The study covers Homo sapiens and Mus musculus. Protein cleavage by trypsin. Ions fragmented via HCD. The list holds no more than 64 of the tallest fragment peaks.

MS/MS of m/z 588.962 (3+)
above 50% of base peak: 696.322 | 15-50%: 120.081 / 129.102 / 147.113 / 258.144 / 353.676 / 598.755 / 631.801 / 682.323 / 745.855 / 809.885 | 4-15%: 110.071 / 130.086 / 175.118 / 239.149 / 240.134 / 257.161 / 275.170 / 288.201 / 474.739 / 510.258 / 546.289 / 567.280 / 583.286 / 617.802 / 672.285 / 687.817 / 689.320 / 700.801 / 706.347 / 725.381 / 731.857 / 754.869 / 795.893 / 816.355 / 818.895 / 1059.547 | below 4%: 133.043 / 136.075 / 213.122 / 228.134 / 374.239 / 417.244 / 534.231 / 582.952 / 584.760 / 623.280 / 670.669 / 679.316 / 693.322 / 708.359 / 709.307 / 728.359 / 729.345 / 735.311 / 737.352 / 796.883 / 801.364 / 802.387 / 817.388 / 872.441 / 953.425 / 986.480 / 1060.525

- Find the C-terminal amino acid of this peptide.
  K, that is, lysine.

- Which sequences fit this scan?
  {"RRMFDLEANEEVQK": "near certain"}

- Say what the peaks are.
  120.081 immonium F | 129.102 y(1)-H2O | 130.086 y(1)-NH3 | 147.113 y(1) | 228.134 int VQ | 257.161 y(2)-H2O | 258.144 y(2)-NH3 | 275.170 y(2) | 353.676 b(5)²⁺ | 374.239 y(3) | 474.739 b(7)²⁺ | 510.258 b(8)²⁺ | 567.280 b(9)²⁺ | 582.952 precursor-H2O³⁺ | 583.286 precursor-NH3³⁺ | 631.801 b(10)²⁺ | 689.320 b(5)-NH3 | 696.322 b(11)²⁺ | 706.347 b(5) | 728.359 y(6)-H2O | 729.345 y(6)-NH3 | 745.855 b(12)²⁺ | 801.364 b(13)-NH3²⁺ | 809.885 b(13)²⁺